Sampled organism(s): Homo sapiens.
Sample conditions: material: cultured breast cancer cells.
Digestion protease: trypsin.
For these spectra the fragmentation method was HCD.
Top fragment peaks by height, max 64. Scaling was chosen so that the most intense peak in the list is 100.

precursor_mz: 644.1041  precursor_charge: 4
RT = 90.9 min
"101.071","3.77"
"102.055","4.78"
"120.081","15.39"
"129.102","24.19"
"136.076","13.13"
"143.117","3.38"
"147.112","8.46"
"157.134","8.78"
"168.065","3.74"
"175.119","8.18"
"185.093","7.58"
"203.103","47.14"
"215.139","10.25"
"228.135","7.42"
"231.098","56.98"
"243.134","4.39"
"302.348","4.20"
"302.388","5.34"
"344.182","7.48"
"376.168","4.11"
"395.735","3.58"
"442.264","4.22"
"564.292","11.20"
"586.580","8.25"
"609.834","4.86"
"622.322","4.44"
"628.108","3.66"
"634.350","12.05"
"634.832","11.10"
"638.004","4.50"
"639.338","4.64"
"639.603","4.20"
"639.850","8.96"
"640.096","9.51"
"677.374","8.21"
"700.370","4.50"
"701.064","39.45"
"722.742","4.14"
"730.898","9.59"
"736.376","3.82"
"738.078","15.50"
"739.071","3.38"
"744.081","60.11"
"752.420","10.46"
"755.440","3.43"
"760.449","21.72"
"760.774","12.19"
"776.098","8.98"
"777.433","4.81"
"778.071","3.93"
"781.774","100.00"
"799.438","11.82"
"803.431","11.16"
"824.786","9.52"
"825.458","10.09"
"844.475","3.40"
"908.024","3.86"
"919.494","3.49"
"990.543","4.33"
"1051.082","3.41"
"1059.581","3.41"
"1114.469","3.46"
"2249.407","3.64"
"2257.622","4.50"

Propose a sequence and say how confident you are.
TEIEGTQKLLNKDLAELINKM(ox)R (prob. 0.99)

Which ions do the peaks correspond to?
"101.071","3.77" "Imm-Q"
"102.055","4.78" "Imm-E"
"120.081","15.39" "unassigned"
"129.102","24.19" "unassigned"
"136.076","13.13" "unassigned"
"143.117","3.38" "unassigned"
"147.112","8.46" "unassigned"
"157.134","8.78" "unassigned"
"168.065","3.74" "unassigned"
"175.119","8.18" "y1"
"185.093","7.58" "unassigned"
"203.103","47.14" "a2"
"215.139","10.25" "EI-CO internal"
"228.135","7.42" "LN internal"
"231.098","56.98" "b2"
"243.134","4.39" "EI internal"
"302.348","4.20" "unassigned"
"302.388","5.34" "unassigned"
"344.182","7.48" "b3"
"376.168","4.11" "unassigned"
"395.735","3.58" "y6 2+"
"442.264","4.22" "unassigned"
"564.292","11.20" "y4"
"586.580","8.25" "y20 4+"
"609.834","4.86" "y10 2+"
"622.322","4.44" "unassigned"
"628.108","3.66" "precursor-CH4SO 4+"
"634.350","12.05" "unassigned"
"634.832","11.10" "unassigned"
"638.004","4.50" "unassigned"
"639.338","4.64" "unassigned"
"639.603","4.20" "precursor-H2O 4+"
"639.850","8.96" "precursor-NH3 4+"
"640.096","9.51" "precursor-NH3 4+ 13C"
"677.374","8.21" "y5"
"700.370","4.50" "unassigned"
"701.064","39.45" "y18 3+"
"722.742","4.14" "unassigned"
"730.898","9.59" "y12 2+"
"736.376","3.82" "unassigned"
"738.078","15.50" "unassigned"
"739.071","3.38" "unassigned"
"744.081","60.11" "y19 3+"
"752.420","10.46" "unassigned"
"755.440","3.43" "unassigned"
"760.449","21.72" "unassigned"
"760.774","12.19" "unassigned"
"776.098","8.98" "unassigned"
"777.433","4.81" "unassigned"
"778.071","3.93" "unassigned"
"781.774","100.00" "y20 3+"
"799.438","11.82" "unassigned"
"803.431","11.16" "unassigned"
"824.786","9.52" "y21 3+"
"825.458","10.09" "unassigned"
"844.475","3.40" "unassigned"
"908.024","3.86" "y15 2+"
"919.494","3.49" "y7"
"990.543","4.33" "y8"
"1051.082","3.41" "y18 2+"
"1059.581","3.41" "unassigned"
"1114.469","3.46" "unassigned"
"2249.407","3.64" "unassigned"
"2257.622","4.50" "unassigned"